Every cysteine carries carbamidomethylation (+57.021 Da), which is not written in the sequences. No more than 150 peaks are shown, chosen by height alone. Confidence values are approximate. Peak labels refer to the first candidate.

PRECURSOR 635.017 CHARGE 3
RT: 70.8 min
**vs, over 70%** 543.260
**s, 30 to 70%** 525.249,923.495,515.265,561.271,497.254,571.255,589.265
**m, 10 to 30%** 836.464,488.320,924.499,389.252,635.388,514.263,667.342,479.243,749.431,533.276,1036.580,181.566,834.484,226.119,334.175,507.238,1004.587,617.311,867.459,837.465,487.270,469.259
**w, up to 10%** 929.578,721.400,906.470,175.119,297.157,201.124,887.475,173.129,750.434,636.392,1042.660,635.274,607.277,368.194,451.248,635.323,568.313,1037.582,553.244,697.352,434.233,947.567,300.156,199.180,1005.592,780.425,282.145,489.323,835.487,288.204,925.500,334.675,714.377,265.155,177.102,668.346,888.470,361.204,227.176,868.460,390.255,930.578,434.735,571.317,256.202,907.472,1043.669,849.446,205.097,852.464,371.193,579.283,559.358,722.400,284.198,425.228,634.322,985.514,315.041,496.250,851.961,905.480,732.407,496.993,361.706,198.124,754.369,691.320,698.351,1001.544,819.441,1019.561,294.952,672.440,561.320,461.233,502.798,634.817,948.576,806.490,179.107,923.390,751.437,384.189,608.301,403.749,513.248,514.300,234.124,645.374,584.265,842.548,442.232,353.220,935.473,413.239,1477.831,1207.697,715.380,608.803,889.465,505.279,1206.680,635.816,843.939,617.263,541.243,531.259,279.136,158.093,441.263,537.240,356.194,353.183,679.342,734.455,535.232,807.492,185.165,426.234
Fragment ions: 923.495: y8; 836.464: y7; 488.320: y4; 924.499: y8 isotope; 389.252: y3; 667.342: PQAAEK[+42.0106] internal; 749.431: y6; 1036.580: y9; 867.459: b8; 837.465: y7 isotope; 906.470: y8-17; 175.119: y1; 297.157: PQA internal; 201.124: b2; 173.129: a2; 750.434: y6 isotope; 368.194: PQAA internal; 568.313: b6; 1037.582: y9 isotope; 697.352: b7; 434.233: b8(2+); 489.323: y4 isotope; 288.204: y2; 925.500: y8 2nd isotope; 668.346: PQAAEK[+42.0106] internal isotope; 868.460: b8 isotope; 390.255: y3 isotope; 434.735: b8(2+) isotope; 907.472: y8-17 isotope; 849.446: b8-18; 852.464: y15(2+) isotope; 371.193: AEK[+42.0106] internal; 425.228: b8-18(2+); 851.961: y15(2+); 905.480: y8-18; 732.407: y6-17; 698.351: b7 isotope; 819.441: y7-17; 1019.561: y9-17; 751.437: y6 2nd isotope; 384.189: SPQA internal; 442.232: AAEK[+42.0106] internal; 413.239: EK[+42.0106]L internal; 1206.680: y10; 158.093: y1-17; 353.183: AEK[+42.0106]-18 internal; 679.342: b7-18
Proposed sequence: LSPQAAEK[+42.0106]LSSNFVTIR (confidence 0.99)
Cleavages seen: 11 of 16; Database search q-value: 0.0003; Residues the ladder does not order: L1-S2, P3-A6, N12-F13

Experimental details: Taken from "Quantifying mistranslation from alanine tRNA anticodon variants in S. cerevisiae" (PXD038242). Sample origin: Saccharomyces cerevisiae. Bead-beating lysis, reduction/alkylation, LysC digestion (or Sulfo-NHS acetylation plus trypsin for Lys variants), C18 stage-tip desalting; C18 nanoLC 95-min gradient, Orbitrap Eclipse data-dependent HCD MS/MS. Sample details: material: cells; medium: medium lacking leucine and uracil. The enzyme used for digestion was trypsin. Precursors were fragmented using HCD; instrument: Orbitrap Eclipse.